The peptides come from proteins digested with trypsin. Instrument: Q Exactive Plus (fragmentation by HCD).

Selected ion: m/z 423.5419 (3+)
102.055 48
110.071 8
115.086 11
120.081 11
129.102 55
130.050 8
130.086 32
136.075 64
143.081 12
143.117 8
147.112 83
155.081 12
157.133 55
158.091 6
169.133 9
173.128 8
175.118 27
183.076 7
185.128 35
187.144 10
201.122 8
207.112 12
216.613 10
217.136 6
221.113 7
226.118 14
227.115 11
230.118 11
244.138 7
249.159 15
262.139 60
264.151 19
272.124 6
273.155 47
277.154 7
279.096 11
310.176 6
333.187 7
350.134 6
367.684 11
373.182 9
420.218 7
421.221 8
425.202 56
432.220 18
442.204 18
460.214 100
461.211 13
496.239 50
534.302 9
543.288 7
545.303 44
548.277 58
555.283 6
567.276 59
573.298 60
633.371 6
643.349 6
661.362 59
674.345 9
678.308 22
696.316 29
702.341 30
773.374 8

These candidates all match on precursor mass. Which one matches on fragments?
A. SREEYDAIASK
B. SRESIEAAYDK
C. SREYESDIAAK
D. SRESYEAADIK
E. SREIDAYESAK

B, that is, SRESIEAAYDK.

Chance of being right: 99%
Labelled peaks: 147.112 y1+; 262.139 y2+; 425.202 y3+; 496.239 y4+; 567.276 y5+; 696.316 y6+; 244.138 b2+; 373.182 b3+; 460.214 b4+; 573.298 b5+; 702.341 b6+; 773.374 b7+; 129.102 y1-H2O+; 130.086 y1-NH3+; 678.308 y6-H2O+; 227.115 b2-NH3+; 442.204 b4-H2O+; 555.283 b5-H2O+; 432.220 a4+; 545.303 a5+; 674.345 a6+; 115.086 int(AA-CO); 143.081 int(AA); 173.128 int(SI-CO); 201.122 int(SI); 272.124 int(EAA); 279.096 int(YD); 350.134 int(AYD); 102.055 imm. E; 136.075 imm. Y